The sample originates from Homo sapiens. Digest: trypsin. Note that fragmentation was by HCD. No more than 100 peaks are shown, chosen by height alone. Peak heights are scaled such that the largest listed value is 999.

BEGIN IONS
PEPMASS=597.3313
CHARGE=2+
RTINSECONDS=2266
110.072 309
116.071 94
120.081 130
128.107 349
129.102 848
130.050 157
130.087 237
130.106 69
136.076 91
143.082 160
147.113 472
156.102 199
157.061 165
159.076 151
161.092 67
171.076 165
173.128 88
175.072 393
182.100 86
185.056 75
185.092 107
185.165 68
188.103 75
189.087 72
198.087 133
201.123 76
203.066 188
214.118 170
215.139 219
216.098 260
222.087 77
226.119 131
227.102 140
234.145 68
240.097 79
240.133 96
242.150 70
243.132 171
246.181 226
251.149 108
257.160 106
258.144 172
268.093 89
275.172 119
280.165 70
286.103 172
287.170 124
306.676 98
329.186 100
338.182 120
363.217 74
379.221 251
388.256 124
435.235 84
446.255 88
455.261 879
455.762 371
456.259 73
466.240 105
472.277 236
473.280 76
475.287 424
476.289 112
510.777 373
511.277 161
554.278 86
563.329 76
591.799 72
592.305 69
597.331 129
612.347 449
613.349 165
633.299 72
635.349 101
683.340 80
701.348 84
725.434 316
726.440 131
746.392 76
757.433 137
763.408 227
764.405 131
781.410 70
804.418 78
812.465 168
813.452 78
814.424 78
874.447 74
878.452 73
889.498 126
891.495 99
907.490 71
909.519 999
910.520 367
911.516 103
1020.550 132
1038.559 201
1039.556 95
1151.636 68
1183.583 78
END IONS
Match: (+42.01)-IEPSLHSLQK - firm, 99%
Elemental formula: C53H88N14O17
Theoretical neutral mass: 1192.6452 Da
Protein match: Protein-lysine methyltransferase METTL21C (METTL21C, Q5VZV1)
Order not fixed by the main ion series: none
Assigned peaks: [(909.519, "y8+"), (455.261, "y8++"), (129.102, "y1-H2O+"), (147.113, "y1+"), (612.347, "y5+"), (475.287, "y4+"), (510.777, "y9-H2O++"), (455.762, "y8++ iso1"), (910.520, "y8+ iso1"), (128.107, "a1+"), (725.434, "y6+"), (110.072, "Imm-H"), (130.087, "y1-NH3+"), (1038.559, "y9+"), (156.102, "b1+"), (258.144, "y2-NH3+"), (812.465, "y7+"), (613.349, "y5+ iso1"), (511.277, "y9-H2O++ iso1"), (227.102, "int EP"), (1020.550, "y9-H2O+"), (726.440, "y6+ iso1"), (597.331, "p++"), (388.256, "y3+"), (338.182, "int SLH"), (275.172, "y2+"), (476.289, "y4+ iso1"), (251.149, "int LH"), (185.092, "int PS"), (257.160, "y2-H2O+"), (466.240, "int HSLQ"), (911.516, "y8+ iso2"), (635.349, "int PSLHSL"), (306.676, "y5++"), (1039.556, "y9+ iso1"), (446.255, "y8-H2O++"), (173.128, "int SL-CO"), (435.235, "int PSLH"), (201.123, "int SL"), (363.217, "y6++"), (242.150, "int LQ"), (130.106, "y1-H2O+ iso1")]